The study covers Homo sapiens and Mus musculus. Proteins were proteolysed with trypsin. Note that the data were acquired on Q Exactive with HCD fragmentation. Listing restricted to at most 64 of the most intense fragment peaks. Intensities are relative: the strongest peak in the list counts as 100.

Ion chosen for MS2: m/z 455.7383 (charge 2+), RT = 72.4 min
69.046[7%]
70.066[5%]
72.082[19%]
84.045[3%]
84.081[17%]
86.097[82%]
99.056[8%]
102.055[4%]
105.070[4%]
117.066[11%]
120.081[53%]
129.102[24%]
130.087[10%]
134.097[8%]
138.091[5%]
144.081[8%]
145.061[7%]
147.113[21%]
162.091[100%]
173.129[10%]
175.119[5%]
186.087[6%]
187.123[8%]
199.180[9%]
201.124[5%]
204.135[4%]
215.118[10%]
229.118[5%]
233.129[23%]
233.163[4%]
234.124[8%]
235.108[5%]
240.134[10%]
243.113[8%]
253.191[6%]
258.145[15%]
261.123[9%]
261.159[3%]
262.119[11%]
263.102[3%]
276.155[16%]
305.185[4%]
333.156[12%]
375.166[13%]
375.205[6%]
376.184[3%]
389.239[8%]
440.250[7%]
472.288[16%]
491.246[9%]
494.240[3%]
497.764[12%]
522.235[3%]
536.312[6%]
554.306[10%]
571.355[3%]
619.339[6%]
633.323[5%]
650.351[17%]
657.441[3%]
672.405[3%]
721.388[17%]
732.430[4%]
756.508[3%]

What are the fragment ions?
162.091 a1, 86.097 immonium L/I, 120.081 immonium F, 129.102 y1-H2O, 233.129 a2, 147.113 y1, 721.388 y6, 650.351 y5, 84.081 immonium K-NH3, 276.155 y2, 258.145 y2-H2O, 375.166 b3, 333.156 int ANF, 262.119 int NF, 130.087 y1-NH3, 261.123 b2, 243.113 b2-H2O, 389.239 y3, 234.124 int NF-CO, 536.312 y4, 375.205 int NFI, 186.087 int AN, 633.323 y5-NH3, 233.163 int FI-CO, 102.055 immonium E, 522.235 b4, 261.159 int FI, 84.045 immonium E-H2O, 494.240 a4

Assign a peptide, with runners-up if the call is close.
[Acetyl]-FANFIEK 90%

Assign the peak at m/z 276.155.
The peak at m/z 276.155 is y2: the last 2 residues (EK), charge 1+.

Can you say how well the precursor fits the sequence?
The theoretical m/z is 455.7371, which gives an error of +2.7 ppm.

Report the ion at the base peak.
The ion at m/z 162.091 is a1, corresponding to the first residue (F), charge 1+, minus CO.